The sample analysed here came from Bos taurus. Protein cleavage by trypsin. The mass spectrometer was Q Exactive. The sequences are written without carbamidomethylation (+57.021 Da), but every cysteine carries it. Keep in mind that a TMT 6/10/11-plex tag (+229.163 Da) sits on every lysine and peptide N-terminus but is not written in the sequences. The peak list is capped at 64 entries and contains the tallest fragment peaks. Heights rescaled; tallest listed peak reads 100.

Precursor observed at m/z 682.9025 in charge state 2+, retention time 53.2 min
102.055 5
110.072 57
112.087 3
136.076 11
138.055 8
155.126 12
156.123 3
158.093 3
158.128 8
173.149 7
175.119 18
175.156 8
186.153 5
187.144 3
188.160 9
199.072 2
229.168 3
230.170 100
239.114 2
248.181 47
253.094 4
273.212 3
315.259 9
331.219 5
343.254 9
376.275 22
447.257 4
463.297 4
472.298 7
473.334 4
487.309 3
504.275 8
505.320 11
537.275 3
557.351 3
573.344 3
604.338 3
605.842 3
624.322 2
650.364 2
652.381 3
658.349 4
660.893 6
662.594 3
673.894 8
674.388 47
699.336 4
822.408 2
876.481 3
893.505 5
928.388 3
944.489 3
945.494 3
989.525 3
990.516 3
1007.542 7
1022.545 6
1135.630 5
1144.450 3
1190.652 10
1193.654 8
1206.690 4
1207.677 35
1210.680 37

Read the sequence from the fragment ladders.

Precursor (2+) at m/z 682.9025: neutral mass 1363.790 Da.

y ions read from the C-terminal end; the starting point is water plus a proton (19.018):
y1 376.275: +357.257 = K(+229.16)
y2 505.320: +129.045 = E
y? 893.505: +388.185 = a gap (residues unknown)
y? 1022.545: +129.040 = E
Last y ion to MH+: 342.25 = L/I with the terminal +229.16

We read the b series from the N-terminus, starting from a proton (1.007):
b1 343.254: +342.247 = L/I with the terminal +229.16
b2 472.298: +129.044 = E
b3 573.344: +101.046 = T
b? 989.525: +416.181 = a gap (residues unknown)
Between the last b ion and the whole peptide (MH+ - H2O): 357.26 = K(+229.16)

Between the cleavages of b 573.344 and y 505.320, by the precursor mass: 287.14 = tentatively M + R, or T + W, order unknown

These singly charged ions give only part of the sequence: LET{287.14}EK. Each L may be isoleucine.

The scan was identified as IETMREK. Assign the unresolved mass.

287.14: MR, 287.142 by calculation
Calculated mass 1363.790 Da; observed 1363.790 Da.

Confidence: fairly high, 95%
Peak assignments:
E immonium 102.055
R-NH3 immonium 112.087
whole tag 230.170
a1+ 315.259
b1+ 343.254
y1+ 376.275
y5++ 447.257
b2+ 472.298
y2-H2O+ 487.309
y2+ 505.320
b3+ 573.344
parent-H2O++ 673.894
parent-NH3++ 674.388
y5-NH3+ 876.481
y5+ 893.505
b6+ 989.525
y6+ 1022.545